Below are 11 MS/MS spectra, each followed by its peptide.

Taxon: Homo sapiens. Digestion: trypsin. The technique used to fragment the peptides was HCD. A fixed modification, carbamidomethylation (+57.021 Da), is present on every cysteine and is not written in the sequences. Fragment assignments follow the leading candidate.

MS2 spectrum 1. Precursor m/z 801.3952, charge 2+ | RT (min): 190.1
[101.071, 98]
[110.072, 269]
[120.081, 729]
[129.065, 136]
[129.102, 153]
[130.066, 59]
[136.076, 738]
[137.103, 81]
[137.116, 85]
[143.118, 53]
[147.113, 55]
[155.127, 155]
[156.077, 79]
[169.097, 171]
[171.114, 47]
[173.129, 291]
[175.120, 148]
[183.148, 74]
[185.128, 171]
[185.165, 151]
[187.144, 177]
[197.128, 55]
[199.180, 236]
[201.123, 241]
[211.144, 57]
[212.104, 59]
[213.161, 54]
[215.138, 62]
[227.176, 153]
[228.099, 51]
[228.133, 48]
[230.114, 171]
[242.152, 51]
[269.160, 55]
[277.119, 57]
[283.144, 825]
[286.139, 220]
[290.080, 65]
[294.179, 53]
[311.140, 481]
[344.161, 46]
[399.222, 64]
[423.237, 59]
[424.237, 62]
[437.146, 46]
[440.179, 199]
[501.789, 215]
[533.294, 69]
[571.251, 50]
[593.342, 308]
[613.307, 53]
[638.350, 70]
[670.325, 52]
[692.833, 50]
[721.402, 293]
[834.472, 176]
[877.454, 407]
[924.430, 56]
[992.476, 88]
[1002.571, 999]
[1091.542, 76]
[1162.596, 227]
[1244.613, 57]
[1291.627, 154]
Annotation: y1 +R 175.120, y3 +FT 423.237, y5 +GI 593.342, y6 +Q 721.402, y7 +L 834.472, y9 +PA 1002.571, y9++ 501.789, y10 +C 1162.596, y11 +E 1291.627, b2 +YF 311.140, b3 +E 440.179, a2 283.144, GI-CO internal 143.118, PA internal 169.097, GI internal 171.114, AL internal 185.128, FE internal 277.119, EC internal 290.080, FEC internal 437.146, Q immonium 101.071, F immonium 120.081, Y immonium 136.076
Possible peptides:
- YFECPALQGIFTR [secure]
PTMs: only the fixed ones
Calculated mass: 1600.7708 Da
Precursor error: +3.1 ppm
Stretches of unproven order: Y1-F2, P5-A6, G9-I10, F11-T12

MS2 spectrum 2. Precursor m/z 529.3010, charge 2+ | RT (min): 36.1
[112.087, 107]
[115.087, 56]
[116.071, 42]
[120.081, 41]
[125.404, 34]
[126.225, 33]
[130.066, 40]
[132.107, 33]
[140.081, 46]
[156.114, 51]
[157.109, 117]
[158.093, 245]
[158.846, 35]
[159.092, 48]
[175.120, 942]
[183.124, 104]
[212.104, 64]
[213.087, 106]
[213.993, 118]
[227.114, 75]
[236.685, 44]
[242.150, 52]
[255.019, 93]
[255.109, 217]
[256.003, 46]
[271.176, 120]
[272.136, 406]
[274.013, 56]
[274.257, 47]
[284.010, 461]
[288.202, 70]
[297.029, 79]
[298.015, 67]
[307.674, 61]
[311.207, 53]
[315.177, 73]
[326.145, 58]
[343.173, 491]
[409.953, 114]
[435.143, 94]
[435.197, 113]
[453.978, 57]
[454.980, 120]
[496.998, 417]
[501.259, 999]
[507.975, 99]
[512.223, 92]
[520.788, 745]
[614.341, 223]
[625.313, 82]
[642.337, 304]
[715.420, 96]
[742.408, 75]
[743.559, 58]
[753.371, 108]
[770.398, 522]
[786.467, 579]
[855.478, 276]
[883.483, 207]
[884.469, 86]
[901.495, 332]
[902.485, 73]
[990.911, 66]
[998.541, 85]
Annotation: y1 +R 175.120, y2 +L 288.202, y5 +WLQ 715.420, y6 +A 786.467, y7 +D 901.495, b2 +RD 272.136, b3 +A 343.173, b5 +WL 642.337, b6 +Q 770.398, b7 +L 883.483, y1-H2O 157.109, y1-NH3 158.093, y2-NH3 271.176, y7-NH3 884.469, b2-NH3 255.109, b3-NH3 326.145, b4-NH3 512.223, b5-NH3 625.313, b6-NH3 753.371, a3 315.177, a5 614.341, precursor-NH3++ 520.788, LQ internal 242.150, R-NH3 immonium 112.087, W immonium 159.092
Possible peptides:
- RDAWLQLR [secure]
PTMs: none
Calculated mass: 1056.5829 Da
Precursor error: +4.3 ppm
Stretches of unproven order: W4-L5

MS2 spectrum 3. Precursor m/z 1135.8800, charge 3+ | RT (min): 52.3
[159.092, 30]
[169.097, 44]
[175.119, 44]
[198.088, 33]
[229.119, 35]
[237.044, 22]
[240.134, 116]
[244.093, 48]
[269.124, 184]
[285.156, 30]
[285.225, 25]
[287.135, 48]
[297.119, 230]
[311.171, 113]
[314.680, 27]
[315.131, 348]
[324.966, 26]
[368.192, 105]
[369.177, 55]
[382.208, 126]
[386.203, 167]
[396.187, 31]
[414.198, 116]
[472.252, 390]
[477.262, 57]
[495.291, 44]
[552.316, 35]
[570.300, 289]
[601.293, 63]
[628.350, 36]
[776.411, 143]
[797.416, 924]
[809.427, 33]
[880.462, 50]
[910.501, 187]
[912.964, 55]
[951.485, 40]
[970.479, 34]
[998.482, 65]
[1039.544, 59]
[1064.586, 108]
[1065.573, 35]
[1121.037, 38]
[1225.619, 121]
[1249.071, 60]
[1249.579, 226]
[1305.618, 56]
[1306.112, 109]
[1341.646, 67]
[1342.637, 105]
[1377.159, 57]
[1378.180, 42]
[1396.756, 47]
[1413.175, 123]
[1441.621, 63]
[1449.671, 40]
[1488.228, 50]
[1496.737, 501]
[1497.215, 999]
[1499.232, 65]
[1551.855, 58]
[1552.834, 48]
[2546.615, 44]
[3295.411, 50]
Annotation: y1 +R 175.119, y5 628.350, y5++ 314.680, y8++ +PVE 477.262, y13 1551.855, y13++ 776.411, y16++ +SAD 912.964, y17++ +D 970.479, y20++ +ADD 1121.037, y23++ +GAE 1249.579, y24++ +L 1306.112, y25++ +A 1341.646, y26++ +A 1377.159, y29++ +PAA 1496.737, b3 +EGG 244.093, b4 +A 315.131, b5 +V 414.198, y29-NH3++ 1488.228, b4-H2O 297.119, b5-H2O 396.187, a4 287.135, a5 386.203, PAA internal 240.134, GGAV internal 285.156, PAAA internal 311.171, PAAAA internal 382.208, PAAAAL internal 495.291, W immonium 159.092
Possible peptides:
- EGGAVPAAAALGAEADDDSADGLWELPVEPAERR [probable]
PTMs: none
Calculated mass: 3404.6121 Da
Precursor error: +1.8 ppm
Stretches of unproven order: E1-G3, P6-A8, G12-E14, A15-D17, S19-D21, G22-L26, P27-E29, P30-R33

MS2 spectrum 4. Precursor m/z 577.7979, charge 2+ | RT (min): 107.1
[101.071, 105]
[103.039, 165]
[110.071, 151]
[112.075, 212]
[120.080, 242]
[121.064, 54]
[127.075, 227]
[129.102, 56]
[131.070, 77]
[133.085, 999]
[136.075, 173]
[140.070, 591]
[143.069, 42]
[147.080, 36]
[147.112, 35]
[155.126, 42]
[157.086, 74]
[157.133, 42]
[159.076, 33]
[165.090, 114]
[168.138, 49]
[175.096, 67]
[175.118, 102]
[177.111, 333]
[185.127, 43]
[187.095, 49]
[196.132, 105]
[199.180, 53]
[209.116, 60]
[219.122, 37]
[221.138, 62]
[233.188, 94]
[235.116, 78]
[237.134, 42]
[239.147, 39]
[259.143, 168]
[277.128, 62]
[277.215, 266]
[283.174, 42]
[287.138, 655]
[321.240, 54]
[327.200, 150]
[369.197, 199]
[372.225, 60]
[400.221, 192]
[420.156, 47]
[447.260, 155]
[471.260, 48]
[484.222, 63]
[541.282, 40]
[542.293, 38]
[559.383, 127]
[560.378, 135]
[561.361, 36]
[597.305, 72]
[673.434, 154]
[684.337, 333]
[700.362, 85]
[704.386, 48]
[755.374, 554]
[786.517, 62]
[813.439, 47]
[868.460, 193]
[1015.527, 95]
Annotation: y1 +R 175.118, y3 +GH 369.197, y4 +D 484.222, y5 +L 597.305, y6 +S 684.337, y7 +A 755.374, y8 +L 868.460, y9 +F 1015.527, b1 +(+42.01)-P 140.070, b2 +F 287.138, b3 +L 400.221, b4 +A 471.260, a1 112.075, a2 259.143, a3 372.225, LA-CO internal 157.133, AS internal 159.076, LA internal 185.127, H immonium 110.071, F immonium 120.080
Possible peptides:
- (+42.01)-PFLASLDGHR [secure]
PTMs: acetylation on the N-terminus
Calculated mass: 1153.5880 Da
Precursor error: -5.8 ppm
Stretches of unproven order: G8-H9

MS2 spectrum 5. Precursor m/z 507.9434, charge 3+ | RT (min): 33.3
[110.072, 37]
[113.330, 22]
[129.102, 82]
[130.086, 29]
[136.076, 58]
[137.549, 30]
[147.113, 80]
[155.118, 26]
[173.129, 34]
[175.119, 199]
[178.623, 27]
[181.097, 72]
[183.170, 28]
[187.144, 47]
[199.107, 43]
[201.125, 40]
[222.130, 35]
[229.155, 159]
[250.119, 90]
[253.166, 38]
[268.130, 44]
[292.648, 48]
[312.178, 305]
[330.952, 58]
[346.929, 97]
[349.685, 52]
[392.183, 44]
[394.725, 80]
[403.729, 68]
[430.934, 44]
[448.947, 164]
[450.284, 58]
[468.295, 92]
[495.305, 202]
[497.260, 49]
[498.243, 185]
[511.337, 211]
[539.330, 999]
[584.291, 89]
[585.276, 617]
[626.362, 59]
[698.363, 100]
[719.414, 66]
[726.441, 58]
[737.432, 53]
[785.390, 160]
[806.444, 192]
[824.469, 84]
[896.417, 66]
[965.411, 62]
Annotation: y1 +R 175.119, y2 +H 312.178, y4 +GQ(+0.98) 498.243, y5 +S 585.276, y6 +L 698.363, y6++ 349.685, y7 +S 785.390, b4 468.295, b5 +A 539.330, b7 +PT 737.432, b8 +S 824.469, b2-NH3 253.166, b4-H2O 450.284, b7-H2O 719.414, b8-H2O++ 403.729, a5 511.337, SL-CO internal 173.129, PT-H2O internal 181.097, PT internal 199.107, SL internal 201.125, H immonium 110.072
Possible peptides:
- RLPTAPTSLSGQ(+0.98)HR [secure]
PTMs: deamidation on Q12
Calculated mass: 1520.8059 Da
Precursor error: +1.6 ppm
Stretches of unproven order: R1-T4, P6-T7, G11-Q12

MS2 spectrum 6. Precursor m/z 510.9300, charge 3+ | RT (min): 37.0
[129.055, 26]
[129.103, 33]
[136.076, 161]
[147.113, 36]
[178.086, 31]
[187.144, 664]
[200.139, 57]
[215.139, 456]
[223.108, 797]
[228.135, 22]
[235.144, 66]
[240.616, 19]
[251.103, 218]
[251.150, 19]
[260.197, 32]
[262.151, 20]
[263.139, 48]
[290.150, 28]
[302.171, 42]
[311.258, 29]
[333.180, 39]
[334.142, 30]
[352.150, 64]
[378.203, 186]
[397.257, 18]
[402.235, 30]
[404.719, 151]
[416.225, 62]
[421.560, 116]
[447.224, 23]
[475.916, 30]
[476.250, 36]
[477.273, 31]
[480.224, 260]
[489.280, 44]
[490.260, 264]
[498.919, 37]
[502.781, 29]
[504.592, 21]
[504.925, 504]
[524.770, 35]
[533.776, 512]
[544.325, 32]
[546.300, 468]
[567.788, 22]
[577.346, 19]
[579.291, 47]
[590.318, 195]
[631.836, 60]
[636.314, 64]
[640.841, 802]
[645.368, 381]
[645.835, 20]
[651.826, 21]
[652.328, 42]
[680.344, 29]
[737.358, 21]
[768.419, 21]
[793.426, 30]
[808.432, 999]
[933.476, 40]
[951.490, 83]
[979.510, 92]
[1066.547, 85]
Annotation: y1 +K 147.113, y2 +I 260.197, y3 +H 397.257, y4 +F 544.325, y6 +SH 768.419, y8 +PN 979.510, y8++ 490.260, y9 +S 1066.547, y9++ 533.776, y10++ +I 590.318, y11++ +T 640.841, b2 +SY 251.103, b3 +T 352.150, y1-H2O 129.103, y9-H2O++ 524.770, y11-H2O++ 631.836, b3-H2O 334.142, b4-H2O 447.224, a2 223.108, precursor-H2O+++ 504.925, TI-CO internal 187.144, TI internal 215.139, HI internal 251.150, TIS internal 302.171, YTI internal 378.203, Y immonium 136.076
Possible peptides:
- SYTISPNSHFHIK [secure]
PTMs: none
Calculated mass: 1529.7627 Da
Precursor error: +3.6 ppm
Stretches of unproven order: S1-Y2, P6-N7, S8-H9

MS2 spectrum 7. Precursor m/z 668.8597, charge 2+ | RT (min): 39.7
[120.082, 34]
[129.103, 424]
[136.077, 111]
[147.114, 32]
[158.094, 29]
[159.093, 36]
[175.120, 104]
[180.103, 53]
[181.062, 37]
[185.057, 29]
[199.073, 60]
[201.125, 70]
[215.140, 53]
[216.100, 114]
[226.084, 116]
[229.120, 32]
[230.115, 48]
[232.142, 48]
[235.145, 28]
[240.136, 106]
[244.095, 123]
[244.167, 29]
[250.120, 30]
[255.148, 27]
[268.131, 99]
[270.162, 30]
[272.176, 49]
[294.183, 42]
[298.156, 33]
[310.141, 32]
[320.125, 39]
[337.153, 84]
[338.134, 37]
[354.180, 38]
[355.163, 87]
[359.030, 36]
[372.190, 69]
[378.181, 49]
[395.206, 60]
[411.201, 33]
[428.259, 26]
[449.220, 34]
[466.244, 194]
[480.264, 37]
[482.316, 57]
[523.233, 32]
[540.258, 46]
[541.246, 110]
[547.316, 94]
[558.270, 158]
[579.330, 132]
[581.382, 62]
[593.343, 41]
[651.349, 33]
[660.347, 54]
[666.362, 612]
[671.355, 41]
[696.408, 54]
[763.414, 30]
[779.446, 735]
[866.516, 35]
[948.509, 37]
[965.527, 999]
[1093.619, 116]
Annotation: y1 +R 175.120, y2 +G 232.142, y3 +Y 395.206, y4 +A 466.244, y5 +I 579.330, y6 +S 666.362, y7 +L 779.446, y8 +W 965.527, y9 +K 1093.619, y9++ 547.316, b2 +NE 244.095, b3 +K 372.190, b4 +W 558.270, b5 +L 671.355, y1-NH3 158.094, y3-NH3 378.181, y4-NH3 449.220, y8-NH3 948.509, b2-H2O 226.084, b3-H2O 354.180, b3-NH3 355.163, b4-H2O 540.258, b4-NH3 541.246, a2 216.100, precursor-NH3++ 660.347, LS internal 201.125, Y immonium 136.077, W immonium 159.093
Possible peptides:
- NEKWLSIAYGR [secure]
PTMs: none
Calculated mass: 1335.6935 Da
Precursor error: +8.5 ppm
Stretches of unproven order: N1-E2

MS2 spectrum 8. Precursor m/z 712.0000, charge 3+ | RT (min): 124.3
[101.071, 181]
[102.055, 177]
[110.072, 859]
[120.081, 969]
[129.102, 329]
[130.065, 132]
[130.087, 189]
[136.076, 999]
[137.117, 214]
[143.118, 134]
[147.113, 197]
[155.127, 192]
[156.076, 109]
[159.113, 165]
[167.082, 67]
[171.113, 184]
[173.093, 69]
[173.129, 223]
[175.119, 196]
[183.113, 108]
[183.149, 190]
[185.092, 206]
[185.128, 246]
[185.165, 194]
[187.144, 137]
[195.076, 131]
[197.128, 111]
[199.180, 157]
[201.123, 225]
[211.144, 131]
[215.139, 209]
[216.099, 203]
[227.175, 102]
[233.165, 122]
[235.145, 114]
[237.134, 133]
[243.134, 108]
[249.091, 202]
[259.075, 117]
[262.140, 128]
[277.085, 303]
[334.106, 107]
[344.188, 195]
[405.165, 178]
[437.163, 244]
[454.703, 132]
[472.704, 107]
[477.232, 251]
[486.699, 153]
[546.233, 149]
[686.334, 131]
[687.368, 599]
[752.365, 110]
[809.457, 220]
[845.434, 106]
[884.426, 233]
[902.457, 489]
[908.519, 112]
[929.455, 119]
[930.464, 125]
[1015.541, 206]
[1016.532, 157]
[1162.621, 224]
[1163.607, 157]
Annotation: y1 +K 147.113, y2 +D 262.140, y4 +SQ 477.232, y6 +PL 687.368, y6++ 344.188, y8 +GT 845.434, y9 +G 902.457, y10 +I 1015.541, y11 +F 1162.621, y17++ 929.455, b2 +M(+15.99)E 277.085, b3 +G 334.106, b7++ 437.163, b8++ +V 486.699, y1-H2O 129.102, y1-NH3 130.087, b2-H2O 259.075, a2 249.091, GL-CO internal 143.118, GL internal 171.113, LS-CO internal 173.129, LS-H2O internal 183.113, PL-CO internal 183.149, LS internal 201.123, PL internal 211.144, LE-CO internal 215.139, SQ internal 216.099, HV internal 237.134, LE internal 243.134, Q immonium 101.071, E immonium 102.055, H immonium 110.072, F immonium 120.081
Possible peptides:
- M(+15.99)EGLECHVFIGGTPLSQDK [secure]
PTMs: oxidation on M1
Calculated mass: 2132.9871 Da
Precursor error: -4.2 ppm
Stretches of unproven order: M1-E2, L4-H7, G12-T13, P14-L15, S16-Q17

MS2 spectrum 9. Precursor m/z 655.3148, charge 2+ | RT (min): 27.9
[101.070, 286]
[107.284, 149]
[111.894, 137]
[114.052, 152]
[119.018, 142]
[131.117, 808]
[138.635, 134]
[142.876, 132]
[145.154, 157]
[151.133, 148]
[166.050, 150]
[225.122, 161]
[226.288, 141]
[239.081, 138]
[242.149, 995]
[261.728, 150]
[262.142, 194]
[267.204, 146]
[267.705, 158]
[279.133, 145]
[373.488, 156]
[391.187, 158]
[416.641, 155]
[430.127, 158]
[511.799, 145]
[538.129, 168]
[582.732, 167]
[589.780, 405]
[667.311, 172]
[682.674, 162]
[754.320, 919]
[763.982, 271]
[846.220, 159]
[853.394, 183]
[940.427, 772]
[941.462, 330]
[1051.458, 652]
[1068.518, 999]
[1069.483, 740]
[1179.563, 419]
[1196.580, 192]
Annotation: y2 +DK 262.142, y3 +E 391.187, y6 +SEF 754.320, y7 +V 853.394, y8 +S 940.427, b2 +IQ 242.149, y9-NH3 1051.458, y10-H2O++ 589.780, b2-NH3 225.122, Q immonium 101.070
Possible peptides:
- IQQSVSEFEDK [secure]
PTMs: none
Calculated mass: 1308.6198 Da
Precursor error: -3.6 ppm
Stretches of unproven order: I1-Q2, S6-F8, D10-K11

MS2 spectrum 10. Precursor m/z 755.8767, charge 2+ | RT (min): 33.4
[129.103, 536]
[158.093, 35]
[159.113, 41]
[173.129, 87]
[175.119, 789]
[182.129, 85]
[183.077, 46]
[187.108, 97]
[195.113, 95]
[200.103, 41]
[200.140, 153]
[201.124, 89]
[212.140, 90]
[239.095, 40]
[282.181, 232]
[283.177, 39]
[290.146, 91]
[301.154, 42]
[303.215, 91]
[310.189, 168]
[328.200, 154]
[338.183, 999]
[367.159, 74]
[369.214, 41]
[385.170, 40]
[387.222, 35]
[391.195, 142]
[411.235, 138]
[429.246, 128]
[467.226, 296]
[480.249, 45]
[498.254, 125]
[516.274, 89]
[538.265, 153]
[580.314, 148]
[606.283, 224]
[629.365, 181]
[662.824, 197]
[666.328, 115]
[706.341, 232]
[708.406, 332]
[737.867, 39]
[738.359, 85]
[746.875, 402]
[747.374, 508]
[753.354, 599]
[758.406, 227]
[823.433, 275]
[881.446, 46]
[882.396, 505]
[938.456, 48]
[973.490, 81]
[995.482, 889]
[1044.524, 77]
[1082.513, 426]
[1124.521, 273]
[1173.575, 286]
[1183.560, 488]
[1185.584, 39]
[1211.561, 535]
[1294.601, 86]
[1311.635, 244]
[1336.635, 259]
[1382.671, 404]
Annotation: y1 +R 175.119, y2 +D 290.146, y3 +T 391.195, y4 +F 538.265, y5 +Q 666.328, y6 +S 753.354, y7 +E 882.396, y8 +L 995.482, y9 +S 1082.513, y10 +T 1183.560, y12 +AQ 1382.671, b2 +KA 200.140, b3 +Q 328.200, b4 +T 429.246, b5 +S 516.274, b6 +L 629.365, b7 +E 758.406, b9 +SQ 973.490, b12 +FTD 1336.635, y1-NH3 158.093, y11-NH3 1294.601, b2-H2O 182.129, b3-H2O 310.189, b4-H2O 411.235, precursor-H2O++ 746.875, precursor-NH3++ 747.374, SL-CO internal 173.129, AQ internal 200.103, SL internal 201.124, AQT internal 301.154
Possible peptides:
- KAQTSLESQFTDR [probable]
PTMs: none
Calculated mass: 1509.7423 Da
Precursor error: -2.3 ppm
Stretches of unproven order: none

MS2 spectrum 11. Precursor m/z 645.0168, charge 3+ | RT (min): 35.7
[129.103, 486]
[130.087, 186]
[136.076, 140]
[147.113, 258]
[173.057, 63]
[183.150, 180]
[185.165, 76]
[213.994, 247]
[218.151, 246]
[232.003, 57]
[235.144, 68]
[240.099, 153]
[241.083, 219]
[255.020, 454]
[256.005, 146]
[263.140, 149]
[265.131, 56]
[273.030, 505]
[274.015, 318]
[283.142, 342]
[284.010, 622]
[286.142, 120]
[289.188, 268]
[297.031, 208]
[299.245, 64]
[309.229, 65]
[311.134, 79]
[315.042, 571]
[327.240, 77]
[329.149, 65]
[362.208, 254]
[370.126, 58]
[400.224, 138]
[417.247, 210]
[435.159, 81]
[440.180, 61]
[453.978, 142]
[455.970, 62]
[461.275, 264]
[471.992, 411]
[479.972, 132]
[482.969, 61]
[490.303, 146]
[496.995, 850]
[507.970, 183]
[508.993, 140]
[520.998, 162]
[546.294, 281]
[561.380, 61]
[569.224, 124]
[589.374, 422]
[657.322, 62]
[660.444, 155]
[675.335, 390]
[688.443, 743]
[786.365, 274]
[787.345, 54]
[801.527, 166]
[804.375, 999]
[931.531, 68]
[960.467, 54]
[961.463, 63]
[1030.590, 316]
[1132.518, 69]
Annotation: y1 +K 147.113, y2 +A 218.151, y3 +A 289.188, y4 +Q 417.247, y5 +E 546.294, y6 +E 675.335, y7 +E 804.375, y9 +GV 960.467, y11 +GD 1132.518, b3 +KVV 327.240, b4 +Y 490.303, b5 +V 589.374, b6 +V 688.443, b7 +I 801.527, b10 +GDG 1030.590, y1-H2O 129.103, y1-NH3 130.087, y4-NH3 400.224, y6-H2O 657.322, y7-H2O 786.365, y7-NH3 787.345, b3-H2O 309.229, a3 299.245, a5 561.380, a6 660.444, GD internal 173.057, VY-CO internal 235.144, VY internal 263.140, IGD internal 286.142, EQA-H2O internal 311.134, EQA internal 329.149, VVY internal 362.208, VVYV internal 461.275, Y immonium 136.076, y9 isotope 961.463
Possible peptides:
- KVVYVVIGDGVEEEQAAK [secure]
PTMs: none
Calculated mass: 1932.0204 Da
Precursor error: +4.2 ppm
Stretches of unproven order: K1-V3, G8-D9